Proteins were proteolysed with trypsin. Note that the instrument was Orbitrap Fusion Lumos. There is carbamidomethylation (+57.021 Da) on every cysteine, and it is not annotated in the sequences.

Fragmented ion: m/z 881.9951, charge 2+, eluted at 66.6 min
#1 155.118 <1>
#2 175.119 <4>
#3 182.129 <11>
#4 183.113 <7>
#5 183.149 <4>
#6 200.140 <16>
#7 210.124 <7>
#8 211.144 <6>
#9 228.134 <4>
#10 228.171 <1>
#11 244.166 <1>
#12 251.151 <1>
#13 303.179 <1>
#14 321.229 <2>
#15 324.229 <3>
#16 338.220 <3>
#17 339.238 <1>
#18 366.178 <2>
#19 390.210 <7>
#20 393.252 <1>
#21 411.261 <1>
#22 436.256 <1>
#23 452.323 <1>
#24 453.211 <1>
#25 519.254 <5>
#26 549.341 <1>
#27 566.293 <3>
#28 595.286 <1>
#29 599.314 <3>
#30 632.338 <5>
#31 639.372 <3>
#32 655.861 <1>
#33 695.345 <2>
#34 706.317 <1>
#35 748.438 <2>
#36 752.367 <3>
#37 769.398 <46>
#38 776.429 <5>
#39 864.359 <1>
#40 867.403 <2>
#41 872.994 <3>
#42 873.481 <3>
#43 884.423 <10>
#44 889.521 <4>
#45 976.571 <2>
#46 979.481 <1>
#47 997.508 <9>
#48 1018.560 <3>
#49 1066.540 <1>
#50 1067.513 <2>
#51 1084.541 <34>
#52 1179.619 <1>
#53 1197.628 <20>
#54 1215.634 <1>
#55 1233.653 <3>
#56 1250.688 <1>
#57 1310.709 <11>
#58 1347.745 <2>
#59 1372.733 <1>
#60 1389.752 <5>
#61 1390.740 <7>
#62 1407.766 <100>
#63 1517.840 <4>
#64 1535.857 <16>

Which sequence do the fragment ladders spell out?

Precursor: m/z 881.9951; charge: 2+; neutral mass: 1761.976 Da.

y-ion series, C-terminus onward, starting at 19.018 (water plus a proton):
y1 175.119: +156.101 = R
y2 303.179: +128.060 = Q
y3 390.210: +87.031 = S
y4 519.254: +129.044 = E
y5 632.338: +113.084 = L/I
y6 769.398: +137.060 = H
y7 884.423: +115.025 = D
y8 997.508: +113.085 = L/I
y9 1084.541: +87.033 = S
y10 1197.628: +113.087 = L/I
y11 1310.709: +113.081 = L/I
y12 1407.766: +97.057 = P
y13 1535.857: +128.091 = K
Beyond the last y ion, up to the whole peptide (MH+): 227.13 = tentatively A + R, or L/I + N, or Q + V, order unknown

From these steps alone: [gap 227.13]KPLLSLDHLESQR. Mass does not tell L from I, so L stands for either.

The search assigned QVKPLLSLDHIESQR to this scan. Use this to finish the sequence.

QV accounts for the 227.13 gap (calc. 227.127).
Total: 1761.974 Da calculated, 1761.976 Da from the precursor.

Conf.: near certain, 99%
Assignments:
mz,ion
175.119,y1
183.149,int PL-28
200.140,a2
210.124,b2-18
211.144,int PL
228.134,b2
228.171,int VK
251.151,int HI
303.179,y2
324.229,int PLL
338.220,b3-18
339.238,int KPL
366.178,int LDH
390.210,y3
411.261,int PLLS
436.256,b4-17
452.323,int KPLL
453.211,int SLDH
519.254,y4
549.341,b5-17
599.314,y10(2+)
632.338,y5
639.372,int PLLSLD
655.861,y11(2+)
752.367,y6-17
769.398,y6
867.403,y7-17
872.994,parent-18(2+)
873.481,parent-17(2+)
884.423,y7
997.508,y8
1066.540,y9-18
1067.513,y9-17
1084.541,y9
1179.619,y10-18
1197.628,y10
1310.709,y11
1389.752,y12-18
1390.740,y12-17
1407.766,y12
1517.840,y13-18
1535.857,y13